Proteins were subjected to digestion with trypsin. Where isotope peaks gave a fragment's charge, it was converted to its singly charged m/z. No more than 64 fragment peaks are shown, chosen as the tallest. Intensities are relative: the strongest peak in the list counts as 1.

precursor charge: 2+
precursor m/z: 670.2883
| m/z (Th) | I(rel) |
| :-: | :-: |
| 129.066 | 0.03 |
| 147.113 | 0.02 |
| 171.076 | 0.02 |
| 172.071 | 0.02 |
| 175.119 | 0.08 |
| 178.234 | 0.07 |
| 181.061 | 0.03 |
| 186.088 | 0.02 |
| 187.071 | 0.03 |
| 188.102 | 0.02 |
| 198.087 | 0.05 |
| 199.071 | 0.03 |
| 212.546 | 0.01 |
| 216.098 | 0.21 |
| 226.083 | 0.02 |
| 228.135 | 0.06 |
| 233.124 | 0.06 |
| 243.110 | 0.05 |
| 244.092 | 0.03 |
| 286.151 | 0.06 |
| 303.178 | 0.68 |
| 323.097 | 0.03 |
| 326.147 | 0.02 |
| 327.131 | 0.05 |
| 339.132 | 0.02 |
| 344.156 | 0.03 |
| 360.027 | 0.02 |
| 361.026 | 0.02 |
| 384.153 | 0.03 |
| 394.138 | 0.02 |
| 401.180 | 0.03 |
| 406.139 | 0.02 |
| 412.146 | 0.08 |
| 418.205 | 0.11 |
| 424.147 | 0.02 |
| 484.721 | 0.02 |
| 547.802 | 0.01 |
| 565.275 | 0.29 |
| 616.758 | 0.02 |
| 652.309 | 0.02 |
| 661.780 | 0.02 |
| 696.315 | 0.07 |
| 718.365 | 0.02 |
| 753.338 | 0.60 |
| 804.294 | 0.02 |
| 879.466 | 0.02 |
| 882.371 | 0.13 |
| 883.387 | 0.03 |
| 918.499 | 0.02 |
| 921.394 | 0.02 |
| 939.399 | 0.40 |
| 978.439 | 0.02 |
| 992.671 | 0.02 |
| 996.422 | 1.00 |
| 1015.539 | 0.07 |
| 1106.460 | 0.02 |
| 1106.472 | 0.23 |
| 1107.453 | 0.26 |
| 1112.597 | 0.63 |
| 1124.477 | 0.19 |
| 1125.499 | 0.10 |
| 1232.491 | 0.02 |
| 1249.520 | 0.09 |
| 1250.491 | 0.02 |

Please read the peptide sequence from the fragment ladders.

A neutral mass of 1338.562 Da follows from the precursor at m/z 670.2883 with charge 2+.

For the y series, read from the C-terminus and start from water plus a proton (19.018):
y1 175.119: +156.101 = R
y2 303.178: +128.059 = Q
y3 418.205: +115.027 = D
y4 565.275: +147.070 = F
y5 696.315: +131.040 = M
y6 753.338: +57.023 = G
y7 882.371: +129.033 = E
y8 939.399: +57.028 = G
y9 996.422: +57.023 = G
y10 1124.477: +128.055 = Q
From the last y ion to the intact peptide (MH+): 215.09 = a gap consistent with N + T, or Q + S

b ions in order from the N-terminus, measured from a proton (1.007):
b2 216.098: +215.091 = a gap consistent with N + T, or Q + S
b3 344.156: +128.058 = Q
b4 401.180: +57.024 = G

Partial sequence: (215.091 Da)QGGEGMFDQR.

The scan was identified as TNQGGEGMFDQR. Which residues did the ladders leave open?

215.091 = TN (calculated 215.091)
Peptide mass: 1338.562 Da (calculated).

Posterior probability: 99%
Fragment annotation: 175.12: y1; 186.09: QG internal; 187.07: GE internal; 188.10: a2; 198.09: b2-18; 199.07: b2-17; 216.10: b2; 243.11: NQ internal; 244.09: DQ internal; 286.15: y2-17; 303.18: y2; 326.15: b3-18; 327.13: b3-17; 344.16: b3; 384.15: b4-17; 401.18: b4; 418.21: y3; 565.28: y4; 661.78: p-17^2; 696.32: y5; 753.34: y6; 882.37: y7; 921.39: y8-18; 939.40: y8; 996.42: y9; 1106.47: y10-18; 1107.45: y10-17; 1124.48: y10